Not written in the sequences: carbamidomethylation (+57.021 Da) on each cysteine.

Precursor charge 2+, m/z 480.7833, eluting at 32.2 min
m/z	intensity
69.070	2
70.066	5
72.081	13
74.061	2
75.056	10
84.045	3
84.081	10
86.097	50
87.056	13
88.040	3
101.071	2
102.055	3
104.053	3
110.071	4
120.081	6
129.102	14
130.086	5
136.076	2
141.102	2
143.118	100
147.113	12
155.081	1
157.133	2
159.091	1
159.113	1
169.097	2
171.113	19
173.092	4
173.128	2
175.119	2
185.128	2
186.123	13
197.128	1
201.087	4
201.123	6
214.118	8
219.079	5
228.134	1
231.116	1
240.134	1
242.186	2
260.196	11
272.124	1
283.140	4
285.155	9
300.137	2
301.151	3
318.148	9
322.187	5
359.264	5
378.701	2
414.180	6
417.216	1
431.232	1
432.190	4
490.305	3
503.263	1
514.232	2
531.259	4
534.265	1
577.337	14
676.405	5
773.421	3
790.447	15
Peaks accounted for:
147.11 y1
260.20 y2
359.26 y3
490.31 y4
577.34 y5
676.41 y6
790.45 y7
171.11 b2
285.16 b3
129.10 y1-H2O
130.09 y1-NH3
242.19 y2-H2O
773.42 y7-NH3
143.12 a2
186.12 int NV-CO
214.12 int NV
219.08 int SM
228.13 int IN
231.12 int MV
283.14 int NVS-H2O
300.14 int VSM-H2O
301.15 int NVS
318.15 int VSM
417.22 int VSMV
431.23 int SMVL
432.19 int NVSM
72.08 immonium V
84.08 immonium K-NH3
86.10 immonium L/I
87.06 immonium N
104.05 immonium M
What it could be:
- GINVSMVLK	near certain
Monoisotopic mass: 959.5474 Da; Precursor mass error: +4.8 ppm; Explained intensity: 79%; Backbone bonds with an ion: 7 of 8; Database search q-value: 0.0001; Residues whose order the peaks leave open: G1-I2

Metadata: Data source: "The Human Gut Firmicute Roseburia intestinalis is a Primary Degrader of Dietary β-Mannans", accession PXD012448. The sample was prepared from Roseburia intestinalis L1-82. Experimental condition: strain: L1-82; genome: PRJNA30005; medium: YCFA with 0.5% glucose; time: mid-exponential phase. Proteins were digested with trypsin. The spectra come from Q Exactive, and fragmentation was by HCD.